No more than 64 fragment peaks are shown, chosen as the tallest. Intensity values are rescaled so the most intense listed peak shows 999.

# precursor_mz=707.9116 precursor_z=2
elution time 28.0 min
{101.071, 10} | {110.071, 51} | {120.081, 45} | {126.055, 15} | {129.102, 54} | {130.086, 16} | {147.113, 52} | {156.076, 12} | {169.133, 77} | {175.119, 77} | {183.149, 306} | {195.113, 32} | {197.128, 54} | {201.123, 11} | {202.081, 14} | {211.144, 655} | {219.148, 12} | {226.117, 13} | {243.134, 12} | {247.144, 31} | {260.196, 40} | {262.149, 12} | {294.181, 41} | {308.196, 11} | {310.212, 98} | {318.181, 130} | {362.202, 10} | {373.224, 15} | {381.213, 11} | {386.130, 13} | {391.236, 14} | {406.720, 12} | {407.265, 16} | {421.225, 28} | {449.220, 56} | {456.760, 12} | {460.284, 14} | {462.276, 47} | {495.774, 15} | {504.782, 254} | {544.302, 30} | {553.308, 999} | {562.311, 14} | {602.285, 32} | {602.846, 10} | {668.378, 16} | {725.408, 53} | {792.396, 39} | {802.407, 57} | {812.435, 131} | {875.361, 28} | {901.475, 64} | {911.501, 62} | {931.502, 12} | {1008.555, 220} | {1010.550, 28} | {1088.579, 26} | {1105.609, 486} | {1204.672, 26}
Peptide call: PLVPPVSGHATIAR
Assignment confidence: almost certain
Elemental formula: C64H107N19O17
Intensity explained: 80%
Bond coverage: 9 of 13
Source protein: Nuclear receptor corepressor 2 (NCOR2, Q9Y618)
Measured neutral mass: 1413.809 Da
Residues whose order the peaks leave open: P1-L2, H9-A10, T11-A13
Interpreted peaks: 110.071 -> imm H | 169.133 -> internal-VP-28 | 175.119 -> y1 | 183.149 -> a2 | 195.113 -> internal-PP | 197.128 -> internal-VP | 211.144 -> b2 | 294.181 -> internal-VPP | 310.212 -> b3 | 381.213 -> internal-PPVS | 406.720 -> y8(2+) | 407.265 -> b4 | 460.284 -> y4 | 495.774 -> y10-18(2+) | 504.782 -> y10(2+) | 544.302 -> y11-18(2+) | 553.308 -> y11(2+) | 602.846 -> y12(2+) | 668.378 -> y6 | 725.408 -> y7 | 812.435 -> y8 | 911.501 -> y9 | 1008.555 -> y10 | 1088.579 -> y11-17 | 1105.609 -> y11 | 1204.672 -> y12

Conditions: The sample is from Homo sapiens. MS2 fragmentation method: HCD.